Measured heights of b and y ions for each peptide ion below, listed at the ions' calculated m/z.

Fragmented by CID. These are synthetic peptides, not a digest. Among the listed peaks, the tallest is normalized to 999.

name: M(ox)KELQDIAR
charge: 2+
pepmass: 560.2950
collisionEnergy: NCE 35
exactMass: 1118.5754
(175.1190,58) <y_1>
(246.1561,77) <y_2>
(259.6358,38) <b_4^2+>
(276.1376,211) <b_2>
(323.6651,38) <b_5^2+>
(359.2401,403) <y_3>
(381.1786,38) <b_6^2+>
(405.1802,250) <b_3>
(474.2671,288) <y_4>
(486.7773,96) <y_8^2+>
(518.2643,135) <b_4>
(602.3256,384) <y_5>
(646.3229,58) <b_5>
(715.4097,884) <y_6>
(761.3498,269) <b_6>
(844.4523,999) <y_7>
(874.4339,58) <b_7>
(945.4710,58) <b_8>
(972.5472,58) <y_8>

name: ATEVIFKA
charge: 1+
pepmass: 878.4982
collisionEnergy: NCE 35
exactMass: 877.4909
(302.1347,116) <b_3>
(365.2183,418) <y_3>
(401.2031,837) <b_4>
(478.3024,627) <y_4>
(514.2871,999) <b_5>
(577.3708,302) <y_5>
(661.3555,941) <b_6>
(706.4134,139) <y_6>
(789.4505,267) <b_7>
(807.4611,407) <y_7>

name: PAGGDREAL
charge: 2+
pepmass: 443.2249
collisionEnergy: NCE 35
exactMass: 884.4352
(169.0972,230) <b_2>
(203.1390,20) <y_2>
(226.1186,40) <b_3>
(283.1401,20) <b_4>
(332.1816,10) <y_3>
(342.1590,110) <b_7^2+>
(377.6776,390) <b_8^2+>
(394.6985,30) <y_8^2+>
(398.1670,120) <b_5>
(488.2827,110) <y_4>
(554.2681,20) <b_6>
(603.3097,50) <y_5>
(660.3311,80) <y_6>
(683.3107,30) <b_7>
(717.3526,999) <y_7>
(754.3478,90) <b_8>
(788.3897,420) <y_8>

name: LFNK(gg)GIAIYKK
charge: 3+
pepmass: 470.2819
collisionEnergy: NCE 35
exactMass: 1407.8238
(147.1128,20) <y_1>
(261.1598,150) <b_2>
(275.2078,30) <y_2>
(276.1812,70) <y_4^2+>
(311.6998,290) <y_5^2+>
(368.2418,50) <y_6^2+>
(375.2027,20) <b_3>
(394.2267,50) <b_6^2+>
(396.7525,50) <y_7^2+>
(429.7452,70) <b_7^2+>
(438.2711,320) <y_3>
(486.2873,10) <b_8^2+>
(517.8215,120) <y_8^2+>
(551.3552,320) <y_4>
(574.8430,999) <y_9^2+>
(617.3406,50) <b_4>
(622.3923,649) <y_5>
(631.8664,30) <b_10^2+>
(648.3771,789) <y_10^2+>
(674.3621,130) <b_5>
(735.4763,30) <y_6>
(787.4461,120) <b_6>
(792.4978,50) <y_7>
(858.4832,80) <b_7>
(971.5673,20) <b_8>
(1134.6306,10) <b_9>

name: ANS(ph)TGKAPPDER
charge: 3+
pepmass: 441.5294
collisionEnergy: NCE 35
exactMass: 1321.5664
(175.1190,40) <y_1>
(186.0873,110) <b_2>
(258.6243,40) <y_4^2+>
(304.1616,260) <y_2>
(307.1506,999) <y_5^2+>
(320.1285,70) <b_6^2+>
(342.6692,280) <y_6^2+>
(353.0857,50) <b_3>
(355.6471,320) <b_7^2+>
(404.1735,230) <b_8^2+>
(406.7167,40) <y_7^2+>
(419.1885,80) <y_3>
(435.2274,490) <y_8^2+>
(452.6999,30) <b_9^2+>
(454.1334,10) <b_4>
(485.7513,160) <y_9^2+>
(510.2133,220) <b_10^2+>
(511.1548,90) <b_5>
(516.2413,500) <y_4>
(569.2504,370) <y_10^2+>
(574.7346,50) <b_11^2+>
(613.2940,320) <y_5>
(626.2719,40) <y_11^2+>
(639.2498,110) <b_6>
(684.3311,60) <y_6>
(710.2869,210) <b_7>